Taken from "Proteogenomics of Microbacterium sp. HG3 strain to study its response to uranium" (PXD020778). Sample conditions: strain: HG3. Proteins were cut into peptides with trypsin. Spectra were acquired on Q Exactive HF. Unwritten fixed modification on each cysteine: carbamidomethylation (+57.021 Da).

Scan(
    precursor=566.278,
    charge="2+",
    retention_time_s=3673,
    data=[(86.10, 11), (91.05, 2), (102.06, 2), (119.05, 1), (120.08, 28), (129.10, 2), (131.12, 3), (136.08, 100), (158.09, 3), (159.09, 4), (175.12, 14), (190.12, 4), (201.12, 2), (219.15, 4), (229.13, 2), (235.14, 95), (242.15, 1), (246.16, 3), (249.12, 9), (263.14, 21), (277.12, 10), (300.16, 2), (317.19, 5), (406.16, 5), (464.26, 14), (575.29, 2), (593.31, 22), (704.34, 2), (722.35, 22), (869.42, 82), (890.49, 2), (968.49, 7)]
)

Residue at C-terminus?
Arginine, symbol R.

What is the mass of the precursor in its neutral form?
The neutral mass is 1130.541 Da, from (m/z − 1.00728) × 2.

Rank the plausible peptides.
YVFEEFAAR (confidence 0.99)

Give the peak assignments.
102.06 [immonium E], 120.08 [immonium F], 136.08 [immonium Y], 158.09 [y1-NH3+], 175.12 [y1+], 229.13 [y2-NH3+], 235.14 [a2+], 246.16 [y2+], 249.12 [int FE-CO], 263.14 [b2+], 277.12 [int FE], 300.16 [y3-NH3+], 317.19 [y3+], 406.16 [int FEE], 464.26 [y4+], 575.29 [y5-H2O+], 593.31 [y5+], 704.34 [y6-H2O+], 722.35 [y6+], 869.42 [y7+], 968.49 [y8+]

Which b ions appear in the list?
b2.

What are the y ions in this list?
y1, y2, y3, y4, y5, y6, y7 and y8.